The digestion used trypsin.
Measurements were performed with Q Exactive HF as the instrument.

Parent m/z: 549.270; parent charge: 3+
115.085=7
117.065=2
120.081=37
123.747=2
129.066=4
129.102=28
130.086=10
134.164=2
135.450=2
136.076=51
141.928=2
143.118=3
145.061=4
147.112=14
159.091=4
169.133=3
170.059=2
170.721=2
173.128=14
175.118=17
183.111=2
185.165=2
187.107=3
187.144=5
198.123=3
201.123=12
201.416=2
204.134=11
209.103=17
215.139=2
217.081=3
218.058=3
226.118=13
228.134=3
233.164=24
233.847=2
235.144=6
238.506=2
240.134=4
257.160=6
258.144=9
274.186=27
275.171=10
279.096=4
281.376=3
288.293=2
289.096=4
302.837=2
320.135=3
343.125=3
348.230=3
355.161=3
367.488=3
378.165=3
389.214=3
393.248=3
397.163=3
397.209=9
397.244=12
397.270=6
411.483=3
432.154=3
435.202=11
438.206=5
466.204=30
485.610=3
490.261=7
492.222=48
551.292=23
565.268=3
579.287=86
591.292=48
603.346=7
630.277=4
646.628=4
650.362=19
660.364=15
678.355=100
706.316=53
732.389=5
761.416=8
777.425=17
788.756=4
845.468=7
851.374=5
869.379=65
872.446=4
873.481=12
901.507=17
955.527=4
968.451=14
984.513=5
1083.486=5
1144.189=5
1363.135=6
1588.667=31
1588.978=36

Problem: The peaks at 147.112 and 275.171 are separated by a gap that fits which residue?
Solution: Subtraction gives 128.059, which matches the residue mass of glutamine (Q) (128.059).

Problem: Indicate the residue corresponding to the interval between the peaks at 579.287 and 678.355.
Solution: The difference is 99.068, which corresponds to valine (V), residue mass 99.068.

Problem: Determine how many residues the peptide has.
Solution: Peptide length = 15 residues.

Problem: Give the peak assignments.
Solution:
internal GA	129.066
y1-H2O	129.102
y1-NH3	130.086
immonium Y	136.076
y1	147.112
b2	209.103
internal GC(+57.02)	218.058
y2-H2O	257.160
y2-NH3	258.144
y2	275.171
internal YD	279.096
internal C(+57.02)Q	289.096
b3-H2O	320.135
internal VYD	378.165
b8++	389.214
internal DVGC(+57.02)	432.154
y3	435.202
a5	438.206
b5	466.204
y4	492.222
a6	551.292
b6	579.287
y5	591.292
a7	650.362
b7	678.355
y6	706.316
b8	777.425
y7-H2O	851.374
y7	869.379
y8	968.451

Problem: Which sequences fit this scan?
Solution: HAEGALVVYDVGC(+57.02)QK 99%

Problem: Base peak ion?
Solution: At m/z 678.355 the ion is b7, which denotes the first 7 residues (HAEGALV), charge 1+.